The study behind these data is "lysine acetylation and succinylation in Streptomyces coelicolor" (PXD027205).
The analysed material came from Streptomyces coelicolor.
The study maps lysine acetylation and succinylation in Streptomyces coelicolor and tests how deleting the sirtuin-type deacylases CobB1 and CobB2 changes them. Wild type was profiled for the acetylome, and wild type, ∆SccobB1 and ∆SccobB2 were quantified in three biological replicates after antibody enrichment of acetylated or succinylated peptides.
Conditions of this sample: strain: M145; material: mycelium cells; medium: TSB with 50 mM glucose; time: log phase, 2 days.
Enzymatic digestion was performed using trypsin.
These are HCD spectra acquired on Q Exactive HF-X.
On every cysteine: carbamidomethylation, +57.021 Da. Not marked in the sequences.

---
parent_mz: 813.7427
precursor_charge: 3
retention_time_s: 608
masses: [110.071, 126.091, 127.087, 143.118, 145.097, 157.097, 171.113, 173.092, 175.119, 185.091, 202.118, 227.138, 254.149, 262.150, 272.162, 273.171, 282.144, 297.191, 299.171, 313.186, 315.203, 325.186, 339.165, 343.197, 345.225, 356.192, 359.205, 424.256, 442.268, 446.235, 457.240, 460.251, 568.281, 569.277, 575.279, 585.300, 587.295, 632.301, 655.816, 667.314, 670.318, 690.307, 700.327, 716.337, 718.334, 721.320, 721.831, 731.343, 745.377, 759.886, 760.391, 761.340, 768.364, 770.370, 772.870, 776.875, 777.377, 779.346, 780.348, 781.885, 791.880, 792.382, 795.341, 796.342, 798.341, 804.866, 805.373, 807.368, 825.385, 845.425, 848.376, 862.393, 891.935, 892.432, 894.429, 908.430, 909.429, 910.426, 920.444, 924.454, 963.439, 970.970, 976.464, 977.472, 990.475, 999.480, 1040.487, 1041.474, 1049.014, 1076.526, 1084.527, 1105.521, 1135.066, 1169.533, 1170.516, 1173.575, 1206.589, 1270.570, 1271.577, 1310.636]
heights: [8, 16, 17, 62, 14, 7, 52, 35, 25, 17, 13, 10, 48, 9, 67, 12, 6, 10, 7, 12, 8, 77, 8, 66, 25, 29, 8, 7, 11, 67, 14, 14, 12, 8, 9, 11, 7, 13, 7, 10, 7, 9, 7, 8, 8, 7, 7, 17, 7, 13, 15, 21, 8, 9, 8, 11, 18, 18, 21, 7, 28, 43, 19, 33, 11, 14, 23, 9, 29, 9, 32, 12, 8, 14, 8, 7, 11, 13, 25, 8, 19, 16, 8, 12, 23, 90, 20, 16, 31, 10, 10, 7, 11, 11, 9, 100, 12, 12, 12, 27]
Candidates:
* AVTAVGTGSNTK[Acetyl]HPLTTEADSPSR, 99%
Theoretical neutral mass: 2438.2037 Da; Error: +1.0 ppm; Bonds covered: 18 of 23; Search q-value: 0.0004; Protein's organism: Streptomyces coelicolor; Measured neutral mass: 2438.206 Da; Residues whose order the peaks leave open: A1-V2, S9-K12, A19-D20
Identified fragments: imm. H (110.071), imm. K(ac)-NH3 (126.091), a2 (143.118), internal TA-CO (145.097), internal VG (157.097), b2 (171.113), internal TA (173.092), y1 (175.119), internal SP (185.091), b3-H2O (254.149), y2 (262.150), b3 (272.162), a4 (315.203), b4-H2O (325.186), b4 (343.197), y3 (359.205), b5-H2O (424.256), b5 (442.268), y4 (446.235), y11++ (587.295), y6 (632.301), y12++ (655.816), y7 (761.340), y8 (862.393), y16++ (891.935), y16++ iso1 (892.432), y17++ (920.444), y9 (963.439), y18++ (970.970), y19-H2O++ (990.475), y19++ (999.480), y20-NH3++ (1040.487), y20++ (1049.014), y10 (1076.526), y21++ (1084.527), y22++ (1135.066), y11 (1173.575), y12 (1310.636)